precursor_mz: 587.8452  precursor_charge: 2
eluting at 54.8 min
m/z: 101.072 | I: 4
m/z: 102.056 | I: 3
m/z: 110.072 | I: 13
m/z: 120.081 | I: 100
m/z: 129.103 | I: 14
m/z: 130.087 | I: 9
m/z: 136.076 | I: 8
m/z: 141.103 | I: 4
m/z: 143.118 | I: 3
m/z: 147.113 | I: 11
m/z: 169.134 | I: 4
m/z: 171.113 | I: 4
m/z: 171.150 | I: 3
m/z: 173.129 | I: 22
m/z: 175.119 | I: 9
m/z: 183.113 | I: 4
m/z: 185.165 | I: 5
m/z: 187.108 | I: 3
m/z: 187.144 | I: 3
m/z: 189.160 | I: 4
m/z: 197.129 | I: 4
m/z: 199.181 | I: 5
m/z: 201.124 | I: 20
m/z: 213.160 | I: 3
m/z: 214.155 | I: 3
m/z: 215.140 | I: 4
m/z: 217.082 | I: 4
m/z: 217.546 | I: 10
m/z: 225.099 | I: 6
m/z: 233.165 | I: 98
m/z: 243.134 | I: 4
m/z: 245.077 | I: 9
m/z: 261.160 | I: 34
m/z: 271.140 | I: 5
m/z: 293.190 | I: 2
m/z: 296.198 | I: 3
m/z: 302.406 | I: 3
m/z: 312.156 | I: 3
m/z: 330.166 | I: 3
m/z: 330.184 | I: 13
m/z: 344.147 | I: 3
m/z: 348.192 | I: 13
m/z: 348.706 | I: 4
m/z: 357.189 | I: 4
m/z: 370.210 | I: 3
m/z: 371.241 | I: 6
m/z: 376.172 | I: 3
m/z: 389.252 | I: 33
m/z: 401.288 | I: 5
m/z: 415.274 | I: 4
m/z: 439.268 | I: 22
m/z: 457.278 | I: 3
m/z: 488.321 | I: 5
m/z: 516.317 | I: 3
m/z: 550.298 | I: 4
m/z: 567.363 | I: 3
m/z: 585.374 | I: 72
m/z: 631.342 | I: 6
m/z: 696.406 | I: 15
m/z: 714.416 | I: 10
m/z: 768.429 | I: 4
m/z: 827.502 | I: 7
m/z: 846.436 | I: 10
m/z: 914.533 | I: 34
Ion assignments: 120.08 = imm. F | 233.17 = a2 | 585.37 = y4 | 261.16 = b2 | 914.53 = y7 | 389.25 = y2 | 439.27 = int. PVK(gg) | 173.13 = int. LS-CO | 201.12 = int. LS | 696.41 = y5-H2O | 129.10 = y1-H2O | 330.18 = b3-H2O | 348.19 = b3 | 147.11 = y1 | 714.42 = y5 | 130.09 = y1-NH3 | 827.50 = y6 | 371.24 = y2-H2O | 488.32 = y3 | 215.14 = int. LE-CO | 183.11 = int. LS-H2O | 197.13 = int. PV | 348.71 = y5-H2O(2+) | 243.13 = int. LE | 169.13 = int. PV-CO | 768.43 = b7-H2O | 567.36 = y4-H2O | 330.17 = int. SLE | 312.16 = int. SLE-H2O | 102.06 = imm. E | 293.19 = y4(2+)
Candidate: FLSLEPVK(gg)K
Posterior probability: 0.99
Alternatives: none found
PTMs: a diglycine remnant of ubiquitin on K8
Molecular formula: C55H91N13O15
Theoretical neutral mass: 1173.6758 Da
Precursor mass error: +0.1 ppm
Protein: G1/S-specific cyclin-D1 (CCND1, P24385)
Organism: Homo sapiens
Neutral mass: 1173.676 Da
Stretches of unproven order: F1-L2

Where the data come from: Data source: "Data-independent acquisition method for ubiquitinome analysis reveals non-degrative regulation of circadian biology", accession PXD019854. The sample comes from Homo sapiens. Sample details: strain: U2OS; material: cells; treatment: MG132 (proteasome inhibitor); dose: 10 µM; time: 4 h; medium: DMEM with 10% fetal bovine serum; extract: diGly (K-ε-GG) antibody enrichment; fraction: pool P2. Cleavage enzyme: trypsin. Recorded with HCD fragmentation (instrument: Q Exactive).